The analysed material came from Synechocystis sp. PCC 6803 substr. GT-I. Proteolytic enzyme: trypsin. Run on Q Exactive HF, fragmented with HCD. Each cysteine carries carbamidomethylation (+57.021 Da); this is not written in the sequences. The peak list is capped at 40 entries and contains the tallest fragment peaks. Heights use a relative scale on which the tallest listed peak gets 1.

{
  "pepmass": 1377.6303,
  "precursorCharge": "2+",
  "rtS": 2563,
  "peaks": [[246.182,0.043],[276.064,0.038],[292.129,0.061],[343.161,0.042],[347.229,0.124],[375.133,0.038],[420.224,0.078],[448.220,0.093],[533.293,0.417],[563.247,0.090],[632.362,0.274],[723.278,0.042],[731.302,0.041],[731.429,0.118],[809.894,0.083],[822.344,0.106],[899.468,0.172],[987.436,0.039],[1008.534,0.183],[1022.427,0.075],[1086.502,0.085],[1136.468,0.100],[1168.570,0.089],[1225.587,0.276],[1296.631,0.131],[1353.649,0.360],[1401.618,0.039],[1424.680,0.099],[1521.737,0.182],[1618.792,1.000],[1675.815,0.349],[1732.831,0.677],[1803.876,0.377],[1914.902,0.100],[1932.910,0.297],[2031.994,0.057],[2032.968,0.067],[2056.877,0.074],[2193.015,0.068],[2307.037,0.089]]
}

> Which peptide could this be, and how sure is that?
GYAGVDCVEAGGPPAGAGCGGYVVGETVK
Probability correct: 0.99

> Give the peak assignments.
| m/z | ion |
|---|---|
| 246.182 | y2 |
| 347.229 | y3 |
| 533.293 | y5 |
| 632.362 | y6 |
| 731.429 | y7 |
| 1008.534 | y10 |
| 1168.570 | y11 |
| 1225.587 | y12 |
| 1296.631 | y13 |
| 1353.649 | y14 |
| 1424.680 | y15 |
| 1521.737 | y16 |
| 1618.792 | y17 |
| 809.894 | y17++ |
| 1675.815 | y18 |
| 1732.831 | y19 |
| 1803.876 | y20 |
| 1932.910 | y21 |
| 2031.994 | y22 |
| 2307.037 | y24 |
| 292.129 | b3 |
| 448.220 | b5 |
| 563.247 | b6 |
| 723.278 | b7 |
| 822.344 | b8 |
| 1022.427 | b10 |
| 1136.468 | b12 |
| 1401.618 | b15 |
| 1914.902 | y21-H2O |
| 420.224 | a5 |
| 276.064 | int(DC) |
| 343.161 | int(AGVD) |
| 375.133 | int(VDC) |

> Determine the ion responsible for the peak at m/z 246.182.
For m/z 246.182, the assignment is y2: the last 2 residues (VK), charge 1+.

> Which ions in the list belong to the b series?
b3, b5, b6, b7, b8, b10, b12 and b15.

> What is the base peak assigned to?
The peak at m/z 1618.792 belongs to y17, i.e. the last 17 residues (PPAGAGCGGYVVGETVK), charge 1+.